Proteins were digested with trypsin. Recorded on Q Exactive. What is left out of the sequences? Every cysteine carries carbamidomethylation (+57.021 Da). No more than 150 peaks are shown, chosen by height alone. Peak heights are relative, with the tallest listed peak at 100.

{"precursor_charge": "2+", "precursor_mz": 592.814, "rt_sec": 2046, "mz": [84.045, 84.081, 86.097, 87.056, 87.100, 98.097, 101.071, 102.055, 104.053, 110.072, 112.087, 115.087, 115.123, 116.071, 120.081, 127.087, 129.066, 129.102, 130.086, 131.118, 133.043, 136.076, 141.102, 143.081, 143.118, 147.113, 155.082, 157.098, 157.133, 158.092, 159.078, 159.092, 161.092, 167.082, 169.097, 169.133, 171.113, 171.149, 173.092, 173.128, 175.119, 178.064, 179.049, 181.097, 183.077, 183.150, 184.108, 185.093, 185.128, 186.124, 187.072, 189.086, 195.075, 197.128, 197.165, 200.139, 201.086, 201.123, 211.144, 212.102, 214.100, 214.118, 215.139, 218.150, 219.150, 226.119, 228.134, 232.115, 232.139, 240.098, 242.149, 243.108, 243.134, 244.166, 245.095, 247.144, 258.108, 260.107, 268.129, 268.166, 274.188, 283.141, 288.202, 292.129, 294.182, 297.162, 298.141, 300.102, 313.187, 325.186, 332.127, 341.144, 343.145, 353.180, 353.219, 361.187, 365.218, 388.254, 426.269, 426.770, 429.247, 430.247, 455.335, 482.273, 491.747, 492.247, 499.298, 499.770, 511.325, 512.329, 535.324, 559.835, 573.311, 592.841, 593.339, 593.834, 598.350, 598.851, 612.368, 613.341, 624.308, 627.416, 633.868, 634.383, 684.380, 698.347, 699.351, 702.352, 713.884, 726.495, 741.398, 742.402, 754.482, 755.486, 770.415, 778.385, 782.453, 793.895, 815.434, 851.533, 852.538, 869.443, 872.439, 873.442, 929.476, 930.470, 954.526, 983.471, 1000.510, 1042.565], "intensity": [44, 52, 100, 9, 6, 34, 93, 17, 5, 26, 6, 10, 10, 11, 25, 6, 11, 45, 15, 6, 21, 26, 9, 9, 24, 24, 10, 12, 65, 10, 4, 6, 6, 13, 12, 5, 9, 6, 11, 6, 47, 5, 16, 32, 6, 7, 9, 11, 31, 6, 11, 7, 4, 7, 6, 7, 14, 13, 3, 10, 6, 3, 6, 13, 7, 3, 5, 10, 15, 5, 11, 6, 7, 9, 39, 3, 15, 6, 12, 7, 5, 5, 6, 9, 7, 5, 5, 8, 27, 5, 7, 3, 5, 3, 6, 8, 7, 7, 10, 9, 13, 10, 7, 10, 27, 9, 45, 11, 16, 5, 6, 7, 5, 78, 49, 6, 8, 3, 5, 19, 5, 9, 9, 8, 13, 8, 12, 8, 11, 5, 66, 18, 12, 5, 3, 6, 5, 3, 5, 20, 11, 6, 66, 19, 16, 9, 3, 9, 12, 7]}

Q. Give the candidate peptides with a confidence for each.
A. {"ALQMGANPNIR": "secure"}

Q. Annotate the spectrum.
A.
Q-NH3 immonium: 84.045
L/I immonium: 86.097
N immonium: 87.056
L/I immonium 13C: 87.100
Q immonium: 101.071
M immonium: 104.053
R-NH3 immonium: 112.087
a2: 157.133
y1-NH3: 158.092
y1: 175.119
b2: 185.128
internal GAN: 243.108
internal MGA: 260.107
internal ANP: 283.141
y2: 288.202
b3: 313.187
internal PNI: 325.186
y4-NH3: 482.273
y4: 499.298
y5: 613.341
y6: 684.380
y7: 741.398
y7 13C: 742.402
y8: 872.439
y8 13C: 873.442
y9-NH3: 983.471

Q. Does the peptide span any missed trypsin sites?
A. Missed sites: 0.

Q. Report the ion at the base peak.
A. Peak at m/z 86.097, assigned L/I immonium: the immonium ion of leucine or isoleucine.

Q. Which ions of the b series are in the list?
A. b2 and b3.